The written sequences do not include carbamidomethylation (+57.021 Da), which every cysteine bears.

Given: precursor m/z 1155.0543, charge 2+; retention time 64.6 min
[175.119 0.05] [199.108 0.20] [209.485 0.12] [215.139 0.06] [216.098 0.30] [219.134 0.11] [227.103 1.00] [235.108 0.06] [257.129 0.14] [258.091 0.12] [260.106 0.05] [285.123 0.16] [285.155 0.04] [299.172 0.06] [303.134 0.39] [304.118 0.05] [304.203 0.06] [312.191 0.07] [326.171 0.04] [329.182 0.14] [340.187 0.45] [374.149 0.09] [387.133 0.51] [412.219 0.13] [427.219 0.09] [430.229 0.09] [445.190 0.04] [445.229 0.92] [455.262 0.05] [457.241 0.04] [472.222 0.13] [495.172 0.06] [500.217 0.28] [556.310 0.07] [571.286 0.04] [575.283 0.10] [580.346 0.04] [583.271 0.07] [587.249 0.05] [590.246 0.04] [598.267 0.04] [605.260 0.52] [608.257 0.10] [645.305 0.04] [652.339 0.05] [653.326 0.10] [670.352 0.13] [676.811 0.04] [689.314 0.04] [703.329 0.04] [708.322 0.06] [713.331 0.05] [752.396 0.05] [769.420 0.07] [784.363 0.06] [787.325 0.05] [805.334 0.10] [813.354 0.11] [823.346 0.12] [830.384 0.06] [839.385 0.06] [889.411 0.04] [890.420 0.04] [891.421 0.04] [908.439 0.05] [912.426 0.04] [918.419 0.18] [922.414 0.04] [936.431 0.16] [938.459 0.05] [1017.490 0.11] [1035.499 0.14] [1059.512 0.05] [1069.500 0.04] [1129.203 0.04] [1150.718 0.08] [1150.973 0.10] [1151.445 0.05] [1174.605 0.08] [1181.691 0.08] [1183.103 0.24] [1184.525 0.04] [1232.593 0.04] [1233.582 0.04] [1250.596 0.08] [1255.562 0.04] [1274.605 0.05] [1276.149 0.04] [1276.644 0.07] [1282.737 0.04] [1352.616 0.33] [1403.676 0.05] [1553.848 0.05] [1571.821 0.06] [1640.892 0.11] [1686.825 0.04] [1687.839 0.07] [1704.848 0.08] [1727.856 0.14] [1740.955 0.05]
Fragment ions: 219.134 y_2 +IS; 445.229 y_4 +PE; 605.260 y_5 +C; 889.411 y_8 +ANV; 1059.512 y_10 +GL; 1274.605 y_12 +NT; 216.098 b_2 +SQ; 329.182 b_3 +L; 430.229 b_4 +T; 708.322 b_6 +YD; 823.346 b_7 +D; 936.431 b_8 +I; 1035.499 b_9 +V; 1250.596 b_11 +NT; 1704.848 b_16; 427.219 y_4-H2O; 587.249 y_5-H2O; 412.219 b_4-H2O; 575.283 b_5-H2O; 805.334 b_7-H2O; 918.419 b_8-H2O; 1017.490 b_9-H2O; 1403.676 b_13-NH3; 1686.825 b_16-H2O; 908.439 a_8; 285.155 internal ANV; 299.172 internal LAN; 340.187 internal PEI; 374.149 internal NVC; 387.133 internal CPE; 445.190 internal ANVC; 495.172 internal TYDD; 500.217 internal CPEI; 890.420 y_8+i; 891.421 y_8+2i; 1687.839 b_16-H2O+i
Potential peptides:
1) SQLTYDDIVNTGLANVCPEIS, 0.99
Mass error: +2.1 ppm | Intensity explained: 47% | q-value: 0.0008 | Species: Synechocystis sp. | Measured neutral mass: 2308.094 Da

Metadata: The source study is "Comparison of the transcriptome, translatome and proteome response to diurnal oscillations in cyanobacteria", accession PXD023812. Sampled organism(s): Synechocystis sp. PCC 6803 substr. GT-I. Digestion was done with trypsin. The instrument was Q Exactive HF, and the fragmentation method was HCD.